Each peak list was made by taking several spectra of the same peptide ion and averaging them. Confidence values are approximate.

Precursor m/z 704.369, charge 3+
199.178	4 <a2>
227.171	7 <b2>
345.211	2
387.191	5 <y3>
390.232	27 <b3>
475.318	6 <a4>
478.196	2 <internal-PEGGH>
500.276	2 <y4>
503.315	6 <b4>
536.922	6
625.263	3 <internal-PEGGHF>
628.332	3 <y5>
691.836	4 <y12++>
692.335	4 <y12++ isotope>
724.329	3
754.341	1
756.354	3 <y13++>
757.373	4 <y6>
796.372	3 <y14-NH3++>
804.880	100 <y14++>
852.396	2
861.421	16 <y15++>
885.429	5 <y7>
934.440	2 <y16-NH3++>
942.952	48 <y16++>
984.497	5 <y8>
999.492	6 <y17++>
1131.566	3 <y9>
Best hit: IIYIPEGGHFVQEQLPDR, 99%
PTMs: none | Elemental formula: C97H147N25O28 | Calculated mass: 2110.0847 Da | Matched intensity: 95% | Bond coverage: 13 of 17 | Order not shown by the fragments: G7-H9, P16-R18

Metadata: Organism(s): Zea mays. Spectra were acquired by CID fragmentation.